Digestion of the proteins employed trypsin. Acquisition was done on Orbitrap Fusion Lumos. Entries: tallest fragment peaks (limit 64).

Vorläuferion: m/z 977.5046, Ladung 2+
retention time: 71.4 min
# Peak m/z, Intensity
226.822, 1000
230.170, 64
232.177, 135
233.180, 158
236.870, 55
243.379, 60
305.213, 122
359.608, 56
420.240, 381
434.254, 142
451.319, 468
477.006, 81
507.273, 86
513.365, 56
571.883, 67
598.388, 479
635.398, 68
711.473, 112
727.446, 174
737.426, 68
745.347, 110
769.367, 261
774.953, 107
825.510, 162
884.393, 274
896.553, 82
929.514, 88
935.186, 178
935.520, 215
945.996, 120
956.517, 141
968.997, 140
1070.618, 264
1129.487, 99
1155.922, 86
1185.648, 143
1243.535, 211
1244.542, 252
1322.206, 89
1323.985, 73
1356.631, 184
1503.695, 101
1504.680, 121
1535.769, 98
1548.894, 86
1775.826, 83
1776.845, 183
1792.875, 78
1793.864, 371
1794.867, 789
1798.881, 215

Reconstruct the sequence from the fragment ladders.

The precursor, m/z 977.5046 with charge state 2+, has neutral mass 1952.995 Da.

y-ion ladder, read starting at the C-terminus, from H2O plus a proton (19.018):
y1 451.319: +432.301 = K(+304.21)
y2 598.388: +147.069 = F
y3 711.473: +113.085 = L/I
y4 825.510: +114.037 = N
y5 896.553: +71.043 = A
y7 1070.618: +174.065 = a gap consistent with A + C, or S + S
y8 1185.648: +115.030 = D
End of the y ladder to MH+: 768.35 = an unassigned stretch

b series from the N-terminal end, starting value H+ (1.007):
b1 420.240: +419.233 = D with the terminal +304.21
b2 507.273: +87.033 = S
b4 769.367: +262.094 = a gap consistent with D + F, or M + M
b5 884.393: +115.026 = D
b(n) 1129.487: +245.094 = a gap consistent with M + N
b(n) 1243.535: +114.048 = N
b(n) 1356.631: +113.096 = L/I
b(n) 1503.695: +147.064 = F
Final b -> MH+ less water: 432.30 = K(+304.21)

That gives (+304.21)-DS(262.094 Da)D(174.065 Da)ANLFK(+304.21); these steps do not settle the rest. L stands for leucine or isoleucine, which have the same mass.

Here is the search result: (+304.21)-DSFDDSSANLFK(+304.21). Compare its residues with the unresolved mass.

262.094 = FD (calculated 262.095)
174.065 = SS (calculated 174.064)
Total: 1952.998 Da calculated, 1952.995 Da from the precursor.

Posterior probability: 99%
Assignments:
305.213 cleaved tag
420.240 b1
451.319 y1
507.273 b2
598.388 y2
711.473 y3
769.367 b4
825.510 y4
884.393 b5
896.553 y5
968.997 prec-17^2
1070.618 y7
1129.487 b8
1185.648 y8
1243.535 b9
1244.542 b9 13C
1356.631 b10
1503.695 b11